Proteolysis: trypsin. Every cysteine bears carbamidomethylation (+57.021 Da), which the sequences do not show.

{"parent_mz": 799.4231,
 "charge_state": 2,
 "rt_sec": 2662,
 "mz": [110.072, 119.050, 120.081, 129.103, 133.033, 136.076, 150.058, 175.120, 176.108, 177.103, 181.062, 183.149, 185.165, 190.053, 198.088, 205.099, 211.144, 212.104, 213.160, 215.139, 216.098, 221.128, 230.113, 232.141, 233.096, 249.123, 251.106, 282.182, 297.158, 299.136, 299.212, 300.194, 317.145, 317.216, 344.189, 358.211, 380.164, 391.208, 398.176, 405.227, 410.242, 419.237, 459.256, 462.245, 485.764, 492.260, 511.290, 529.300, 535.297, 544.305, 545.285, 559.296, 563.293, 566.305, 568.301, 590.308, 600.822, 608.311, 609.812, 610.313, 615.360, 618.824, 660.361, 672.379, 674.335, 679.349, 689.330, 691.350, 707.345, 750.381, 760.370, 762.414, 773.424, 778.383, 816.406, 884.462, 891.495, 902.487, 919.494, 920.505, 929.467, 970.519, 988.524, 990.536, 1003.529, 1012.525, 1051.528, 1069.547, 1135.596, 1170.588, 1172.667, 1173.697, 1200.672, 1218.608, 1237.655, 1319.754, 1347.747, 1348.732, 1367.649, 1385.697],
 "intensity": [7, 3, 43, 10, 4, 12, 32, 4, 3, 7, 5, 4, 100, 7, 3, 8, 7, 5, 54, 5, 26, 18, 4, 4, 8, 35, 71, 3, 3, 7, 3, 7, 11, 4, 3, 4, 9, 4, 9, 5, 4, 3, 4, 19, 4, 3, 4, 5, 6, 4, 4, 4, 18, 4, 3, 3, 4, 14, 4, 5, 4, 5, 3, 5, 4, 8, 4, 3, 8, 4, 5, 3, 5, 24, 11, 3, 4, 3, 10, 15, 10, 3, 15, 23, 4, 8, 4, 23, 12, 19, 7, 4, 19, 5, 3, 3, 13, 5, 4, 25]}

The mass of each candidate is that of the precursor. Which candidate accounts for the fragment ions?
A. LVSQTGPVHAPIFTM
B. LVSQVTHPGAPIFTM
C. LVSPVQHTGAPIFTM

Answer: A (LVSQTGPVHAPIFTM). In terms of matched b and y ions, the counts are 18 for A, 14 for B and 13 for C.

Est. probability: 99%
Labelled peaks: 110.072 imm. H; 120.081 imm. F; 150.058 y1; 183.149 int PI-CO; 185.165 a2; 198.088 int SQ-H2O; 211.144 int PI; 212.104 int QT-H2O; 213.160 b2; 216.098 int SQ; 221.128 int FT-CO; 230.113 int QT; 233.096 y2-H2O; 249.123 int FT; 251.106 y2; 282.182 b3-H2O; 299.136 int SQT-H2O; 300.194 b3; 317.145 int SQT; 358.211 int PIF; 380.164 y3-H2O; 391.208 int GPVH; 398.176 y3; 405.227 int PVHA; 410.242 b4-H2O; 419.237 int HAPI; 511.290 b5-H2O; 529.300 b5; 535.297 b11-H2O 2+; 544.305 b11 2+; 568.301 b6-H2O; 590.308 y5-H2O; 608.311 y5; 615.360 int PVHAPI; 679.349 y6; 816.406 y7; 902.487 b9-NH3; 919.494 b9; 990.536 b10; 1012.525 y9; 1051.528 y10-H2O; 1069.547 y10; 1170.588 y11; 1200.672 b12; 1319.754 a13; 1347.747 b13; 1385.697 y13